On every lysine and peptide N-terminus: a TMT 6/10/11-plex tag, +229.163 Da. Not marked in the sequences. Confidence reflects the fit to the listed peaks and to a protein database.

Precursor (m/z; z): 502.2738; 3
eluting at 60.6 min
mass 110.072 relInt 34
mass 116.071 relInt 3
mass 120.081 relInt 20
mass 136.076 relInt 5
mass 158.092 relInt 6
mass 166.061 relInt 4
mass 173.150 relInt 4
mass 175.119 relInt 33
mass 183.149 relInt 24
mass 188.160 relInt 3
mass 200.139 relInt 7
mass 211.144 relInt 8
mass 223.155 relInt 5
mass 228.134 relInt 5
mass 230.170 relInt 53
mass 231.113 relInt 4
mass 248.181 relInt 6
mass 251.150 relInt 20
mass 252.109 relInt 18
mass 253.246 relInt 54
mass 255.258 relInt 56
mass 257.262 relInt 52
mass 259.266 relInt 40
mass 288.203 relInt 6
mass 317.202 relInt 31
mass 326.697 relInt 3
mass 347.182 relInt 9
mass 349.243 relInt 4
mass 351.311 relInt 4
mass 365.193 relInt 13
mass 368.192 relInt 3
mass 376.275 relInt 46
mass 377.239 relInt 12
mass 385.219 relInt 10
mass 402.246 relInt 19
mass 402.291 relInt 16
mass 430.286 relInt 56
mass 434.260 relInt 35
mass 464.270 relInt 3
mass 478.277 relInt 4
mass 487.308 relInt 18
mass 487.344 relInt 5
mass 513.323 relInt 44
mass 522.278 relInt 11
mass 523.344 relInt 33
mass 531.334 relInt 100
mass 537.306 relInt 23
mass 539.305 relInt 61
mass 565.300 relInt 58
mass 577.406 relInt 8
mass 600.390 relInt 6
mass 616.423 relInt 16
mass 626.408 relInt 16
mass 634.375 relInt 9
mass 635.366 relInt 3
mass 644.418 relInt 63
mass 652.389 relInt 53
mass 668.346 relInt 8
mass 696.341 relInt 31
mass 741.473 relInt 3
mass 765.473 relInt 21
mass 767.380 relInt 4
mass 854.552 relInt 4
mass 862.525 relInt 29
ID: FGMMASQFK
ID confidence: very strong
PTMs: only the fixed ones | Theoretical neutral mass: 1503.7984 Da | Mass error: +0.8 ppm | Intensity explained: 25% | Cleavages seen: 7 of 8 | Measured neutral mass: 1503.800 Da
Assigned peaks: 376.275 [y1] | 523.344 [y2] | 377.239 [b1] | 434.260 [b2] | 565.300 [b3] | 696.341 [b4] | 767.380 [b5] | 634.375 [y3-NH3] | 349.243 [a1] | 537.306 [a3] | 668.346 [a4] | 120.081 [imm. F] | 230.170 [cleaved tag]

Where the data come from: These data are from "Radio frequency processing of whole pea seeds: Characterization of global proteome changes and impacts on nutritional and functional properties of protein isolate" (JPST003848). The specimen is from Lathyrus oleraceus subsp. oleraceus. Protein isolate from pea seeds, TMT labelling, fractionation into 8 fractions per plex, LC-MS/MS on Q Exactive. Proteins were digested with trypsin. The experiment used Q Exactive as its mass spectrometer.